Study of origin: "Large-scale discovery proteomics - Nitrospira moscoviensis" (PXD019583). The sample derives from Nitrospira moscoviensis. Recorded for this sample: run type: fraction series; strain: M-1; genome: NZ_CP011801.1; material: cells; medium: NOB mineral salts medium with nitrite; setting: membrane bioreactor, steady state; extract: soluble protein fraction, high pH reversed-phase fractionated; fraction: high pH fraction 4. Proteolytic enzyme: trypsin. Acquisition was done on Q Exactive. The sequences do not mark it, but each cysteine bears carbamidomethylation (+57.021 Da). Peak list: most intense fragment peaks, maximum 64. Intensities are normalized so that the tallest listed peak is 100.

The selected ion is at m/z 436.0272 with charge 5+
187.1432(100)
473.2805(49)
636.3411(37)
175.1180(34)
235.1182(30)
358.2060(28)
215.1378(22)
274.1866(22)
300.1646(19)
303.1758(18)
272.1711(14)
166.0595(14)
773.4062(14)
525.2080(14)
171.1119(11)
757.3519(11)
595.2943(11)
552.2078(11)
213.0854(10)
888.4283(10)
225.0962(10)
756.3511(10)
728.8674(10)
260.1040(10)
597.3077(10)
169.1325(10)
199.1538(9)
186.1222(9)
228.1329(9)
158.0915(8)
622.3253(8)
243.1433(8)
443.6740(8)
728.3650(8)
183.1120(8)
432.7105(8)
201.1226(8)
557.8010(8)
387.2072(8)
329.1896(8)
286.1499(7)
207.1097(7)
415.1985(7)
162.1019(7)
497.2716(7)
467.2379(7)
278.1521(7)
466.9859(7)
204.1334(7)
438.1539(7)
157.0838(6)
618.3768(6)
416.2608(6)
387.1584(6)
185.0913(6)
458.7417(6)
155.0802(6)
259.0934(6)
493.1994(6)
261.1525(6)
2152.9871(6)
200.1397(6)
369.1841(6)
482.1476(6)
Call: TIPHSGKPDELIDHYGIGAR
How sure: 99%
Could also be: nothing close
PTMs: none | Molecular formula: C96H150N28O30 | Calculated mass: 2175.1073 Da | Explained intensity: 55% | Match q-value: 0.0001 | From protein: Transketolase (Tktl, A0A0K2GG43) | Protein positions: 591-610 | Species: Nitrospira moscoviensis | Measured neutral mass: 2175.100 Da
Fragment annotation: y1-NH3 at 158.0915; int. GI at 171.1119; y1 at 175.1180; int. PD-CO at 185.0913; int. GK at 186.1222; a2 at 187.1432; int. PD at 213.0854; b2 at 215.1378; int. HS at 225.0962; int. GIG at 228.1329; int. PH at 235.1182; y3-NH3 at 286.1499; y3 at 303.1758; y7²⁺ at 387.2072; y4 at 416.2608; b9²⁺ at 467.2379; y5 at 473.2805; y10²⁺ at 557.8010; y11²⁺ at 622.3253; y6 at 636.3411; y13²⁺ at 728.3650; y13²⁺+i at 728.8674; y7 at 773.4062; y8 at 888.4283